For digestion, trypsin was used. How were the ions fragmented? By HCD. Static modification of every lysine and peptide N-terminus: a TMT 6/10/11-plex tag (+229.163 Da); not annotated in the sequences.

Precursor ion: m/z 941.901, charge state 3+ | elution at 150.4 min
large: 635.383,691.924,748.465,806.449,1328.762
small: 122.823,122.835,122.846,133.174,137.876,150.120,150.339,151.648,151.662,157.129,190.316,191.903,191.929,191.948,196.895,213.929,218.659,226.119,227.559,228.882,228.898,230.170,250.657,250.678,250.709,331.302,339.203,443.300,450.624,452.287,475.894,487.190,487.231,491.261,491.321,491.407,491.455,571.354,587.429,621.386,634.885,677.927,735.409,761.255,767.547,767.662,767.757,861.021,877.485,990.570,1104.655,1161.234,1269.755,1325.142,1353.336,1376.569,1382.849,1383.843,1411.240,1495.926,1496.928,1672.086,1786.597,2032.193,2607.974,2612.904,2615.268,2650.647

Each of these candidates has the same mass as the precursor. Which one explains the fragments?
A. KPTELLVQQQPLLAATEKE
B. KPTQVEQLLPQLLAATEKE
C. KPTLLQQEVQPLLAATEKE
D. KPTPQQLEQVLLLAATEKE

The peptide is KPTQVEQLLPQLLAATEKE (B). Matched fragment ions of the b and y series: 9 for A, 14 for B, 9 for C and 6 for D.

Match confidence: near certain
Fragment assignments: PQ internal = 226.119 | cleaved tag = 230.170 | LPQ internal = 339.203 | QLLP internal = 452.287 | b6(2+) = 571.354 | b1 = 587.429 | b7(2+) = 635.383 | b8(2+) = 691.924 | y4 = 735.409 | b9(2+) = 748.465 | y5 = 806.449 | b11(2+) = 861.021 | y6 = 877.485 | y7 = 990.570 | b7 = 1269.755 | y10 = 1328.762 | b8 = 1382.849 | b8 M+1 = 1383.843 | b9 = 1495.926 | b9 M+1 = 1496.928